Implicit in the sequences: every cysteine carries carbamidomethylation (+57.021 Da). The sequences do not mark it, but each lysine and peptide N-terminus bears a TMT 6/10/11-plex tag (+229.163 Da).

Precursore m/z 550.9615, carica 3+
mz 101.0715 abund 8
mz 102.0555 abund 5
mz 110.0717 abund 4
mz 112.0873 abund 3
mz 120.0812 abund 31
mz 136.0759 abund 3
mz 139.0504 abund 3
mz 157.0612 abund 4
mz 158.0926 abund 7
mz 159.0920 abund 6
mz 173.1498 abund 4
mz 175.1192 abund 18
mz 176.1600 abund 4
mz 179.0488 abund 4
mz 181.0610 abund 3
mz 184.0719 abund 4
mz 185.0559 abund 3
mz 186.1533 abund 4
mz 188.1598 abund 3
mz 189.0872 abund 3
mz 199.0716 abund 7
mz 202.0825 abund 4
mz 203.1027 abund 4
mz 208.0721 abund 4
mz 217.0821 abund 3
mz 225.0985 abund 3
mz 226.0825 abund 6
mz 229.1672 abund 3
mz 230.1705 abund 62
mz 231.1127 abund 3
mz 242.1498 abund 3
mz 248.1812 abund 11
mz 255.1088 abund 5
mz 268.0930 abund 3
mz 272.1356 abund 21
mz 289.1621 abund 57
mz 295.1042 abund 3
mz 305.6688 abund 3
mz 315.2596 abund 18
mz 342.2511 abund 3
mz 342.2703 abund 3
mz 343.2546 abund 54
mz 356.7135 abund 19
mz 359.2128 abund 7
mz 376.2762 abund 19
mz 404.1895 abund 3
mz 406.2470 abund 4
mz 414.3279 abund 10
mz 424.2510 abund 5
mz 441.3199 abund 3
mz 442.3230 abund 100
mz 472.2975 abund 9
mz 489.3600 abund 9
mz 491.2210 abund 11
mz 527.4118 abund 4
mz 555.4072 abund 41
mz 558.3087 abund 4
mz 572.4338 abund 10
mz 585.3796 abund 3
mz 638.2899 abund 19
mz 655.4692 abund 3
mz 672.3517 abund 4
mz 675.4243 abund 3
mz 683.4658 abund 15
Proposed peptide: IVLQNSEFSDNR
ID confidence: very high, 99%
Not ruled out: none found
Monoisotopic mass: 1649.8576 Da; Share of listed intensity explained: 72%; Bonds covered: 9 of 11; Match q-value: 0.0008; Precursor neutral mass: 1649.863 Da
Fragment assignments:
mz,ion
175.1192,y1
289.1621,y2
404.1895,y3
491.2210,y4
638.2899,y5
343.2546,b1
442.3230,b2
555.4072,b3
683.4658,b4
158.0926,y1-NH3
272.1356,y2-NH3
315.2596,a1
414.3279,a2
527.4118,a3
655.4692,a4
184.0719,int NS-H2O
189.0872,int SE-CO
199.0716,int SE-H2O
202.0825,int NS
217.0821,int SE
242.1498,int LQ
101.0715,Q immonium
102.0555,E immonium
112.0873,R-NH3 immonium
120.0812,F immonium
230.1705,cleaved tag

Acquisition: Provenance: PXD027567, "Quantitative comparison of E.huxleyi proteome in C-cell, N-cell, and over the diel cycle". The analysed material came from Emiliania huxleyi. Digestion of the proteins employed trypsin. Instrument used: Q Exactive HF. Fragmentation used: HCD.